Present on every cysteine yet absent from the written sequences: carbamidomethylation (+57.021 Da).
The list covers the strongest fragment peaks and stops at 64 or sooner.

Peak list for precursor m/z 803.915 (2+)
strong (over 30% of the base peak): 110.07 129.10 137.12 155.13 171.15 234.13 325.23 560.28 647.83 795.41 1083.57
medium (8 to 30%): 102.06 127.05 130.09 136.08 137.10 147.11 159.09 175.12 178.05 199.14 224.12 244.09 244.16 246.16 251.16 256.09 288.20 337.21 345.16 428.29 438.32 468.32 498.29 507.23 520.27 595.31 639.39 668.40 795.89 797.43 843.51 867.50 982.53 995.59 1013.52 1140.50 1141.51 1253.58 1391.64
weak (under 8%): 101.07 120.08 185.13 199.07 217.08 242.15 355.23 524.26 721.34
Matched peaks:
155.13,y1
325.23,y3
438.32,y4
639.39,y6
867.50,y8
982.53,y9
1083.57,y10
524.26,b5
137.12,y1-H2O
127.05,b2-H2O
256.09,b3-H2O
507.23,b5-NH3
795.41,prec-NH3²⁺
102.06,imm(E)
Peptide candidates:
1. GSENK[Label:13C(6)15N(2)]TDLDNSIGIK[Label:13C(6)15N(2)]: 0.99
Calculated monoisotopic mass: 1605.8181 Da; Explained intensity: 36%; Species: Homo sapiens

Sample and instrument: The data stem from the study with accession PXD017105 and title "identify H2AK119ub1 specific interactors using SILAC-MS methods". The sample was obtained from Homo sapiens. Experimental condition: strain: HEK293T; material: nuclear extract pull-down; extract: mononucleosome pull-down, in-gel digest; bait: H2AK119ub1 mononucleosome and unmodified H2A mononucleosome mixed. Digestion enzyme: trypsin. Spectra from Q Exactive, fragmentation method HCD.